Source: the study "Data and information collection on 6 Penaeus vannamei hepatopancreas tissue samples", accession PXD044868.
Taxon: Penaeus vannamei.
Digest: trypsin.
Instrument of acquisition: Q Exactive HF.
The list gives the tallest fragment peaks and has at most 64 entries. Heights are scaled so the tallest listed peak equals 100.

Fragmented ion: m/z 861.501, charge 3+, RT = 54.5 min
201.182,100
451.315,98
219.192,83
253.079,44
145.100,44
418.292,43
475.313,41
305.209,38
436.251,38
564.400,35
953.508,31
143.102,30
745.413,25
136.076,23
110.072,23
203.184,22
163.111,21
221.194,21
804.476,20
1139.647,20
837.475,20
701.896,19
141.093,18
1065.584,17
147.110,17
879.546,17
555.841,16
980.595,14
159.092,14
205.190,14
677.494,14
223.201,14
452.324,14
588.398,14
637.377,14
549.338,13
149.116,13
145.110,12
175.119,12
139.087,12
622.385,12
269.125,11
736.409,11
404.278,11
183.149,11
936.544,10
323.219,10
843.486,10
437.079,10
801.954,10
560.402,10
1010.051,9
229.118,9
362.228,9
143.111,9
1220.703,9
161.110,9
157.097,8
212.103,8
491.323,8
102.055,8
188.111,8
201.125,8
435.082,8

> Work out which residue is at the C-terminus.
Lysine, written K.

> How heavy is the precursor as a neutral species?
Take the m/z, subtract 1.00728, multiply what remains by 3, and you get 2581.481 Da.

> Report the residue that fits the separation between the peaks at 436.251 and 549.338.
With a residue mass of 113.084, leucine or isoleucine (L/I) matches the gap of 113.087.

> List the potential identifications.
[iTRAQ8plex]-MIK[iTRAQ8plex]EYESLTSDLLK[iTRAQ8plex] (0.99)

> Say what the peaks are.
y1 451.315 | y2 564.400 | y3 677.494 | y5 879.546 | y6 980.595 | b1 436.251 | b2 549.338 | b3++ 491.323 | b4++ 555.841 | b5++ 637.377 | b6++ 701.896 | b7++ 745.413 | b8++ 801.954 | b11++ 953.508 | b12++ 1010.051 | b7-H2O++ 736.409 | immonium E 102.055 | immonium Y 136.076

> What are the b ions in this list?
b1, b2, b3, b4, b5, b6, b7, b8, b11 and b12.

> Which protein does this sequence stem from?
Spectrin beta chain (C7M84_024728, A0A423U089), residues 296 to 309.